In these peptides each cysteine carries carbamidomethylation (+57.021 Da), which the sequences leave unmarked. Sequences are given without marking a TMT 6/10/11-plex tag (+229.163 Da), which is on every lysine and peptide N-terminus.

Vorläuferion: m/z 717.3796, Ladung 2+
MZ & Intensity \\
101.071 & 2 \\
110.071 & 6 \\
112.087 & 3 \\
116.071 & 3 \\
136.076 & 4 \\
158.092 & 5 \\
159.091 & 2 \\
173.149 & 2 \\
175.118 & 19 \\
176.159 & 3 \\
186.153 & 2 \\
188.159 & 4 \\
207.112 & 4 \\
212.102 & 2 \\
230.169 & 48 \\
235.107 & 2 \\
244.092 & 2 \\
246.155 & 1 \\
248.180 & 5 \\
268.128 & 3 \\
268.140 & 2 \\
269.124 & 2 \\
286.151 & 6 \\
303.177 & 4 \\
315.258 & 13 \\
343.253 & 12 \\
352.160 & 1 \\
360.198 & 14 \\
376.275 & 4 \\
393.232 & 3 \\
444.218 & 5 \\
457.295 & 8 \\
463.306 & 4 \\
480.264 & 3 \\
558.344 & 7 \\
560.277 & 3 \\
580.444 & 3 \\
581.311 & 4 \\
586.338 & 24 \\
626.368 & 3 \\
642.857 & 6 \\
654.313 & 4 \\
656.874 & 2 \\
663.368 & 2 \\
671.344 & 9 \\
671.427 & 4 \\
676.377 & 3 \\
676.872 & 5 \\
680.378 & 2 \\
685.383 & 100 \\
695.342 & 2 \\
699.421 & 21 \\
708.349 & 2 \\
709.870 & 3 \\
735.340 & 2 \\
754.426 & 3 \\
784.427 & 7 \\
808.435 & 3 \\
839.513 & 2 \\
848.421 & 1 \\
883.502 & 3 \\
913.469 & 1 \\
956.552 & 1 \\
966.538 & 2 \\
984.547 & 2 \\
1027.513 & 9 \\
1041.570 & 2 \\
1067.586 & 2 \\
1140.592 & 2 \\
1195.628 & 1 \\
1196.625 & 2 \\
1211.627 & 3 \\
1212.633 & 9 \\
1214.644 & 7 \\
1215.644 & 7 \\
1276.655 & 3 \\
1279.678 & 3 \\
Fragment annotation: 175.118 y1+ | 303.177 y2+ | 735.340 y6+ | 848.421 y7+ | 343.253 b1+ | 457.295 b2+ | 586.338 b3+ | 699.421 b4+ | 883.502 b6+ | 984.547 b7+ | 158.092 y1-NH3+ | 286.151 y2-NH3+ | 671.344 y6-CH4SO+ | 784.427 y7-CH4SO+ | 913.469 y8-CH4SO+ | 1027.513 y9-CH4SO+ | 966.538 b7-H2O+ | 1067.586 b8-CH4SO+ | 315.258 a1+ | 558.344 a3+ | 671.427 a4+ | 956.552 a7+ | 685.383 precursor-CH4SO++ | 101.071 imm. Q | 112.087 imm. R-NH3 | 230.169 tag ion
Possible peptides: {"INELPSTM(ox)QR": 0.99}
Mods: oxidation on M8
Calculated mass: 1432.7547 Da
Error: -7.0 ppm
Bond coverage: 8 of 9
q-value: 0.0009
Species: Mus musculus
Observed mass: 1432.745 Da
Residues the ladder does not order: P5-S6

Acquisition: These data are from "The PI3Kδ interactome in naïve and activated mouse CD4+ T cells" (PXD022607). This one is from Mus musculus. Experimental condition: material: CD4+ T cell blasts; extract: streptavidin affinity purification; mixed: p110δ-AviTag vs control pull-down, unstimulated vs TCR-stimulated. Digestion of the proteins employed trypsin. For these measurements the instrument was Q Exactive Plus and fragmentation was done by HCD.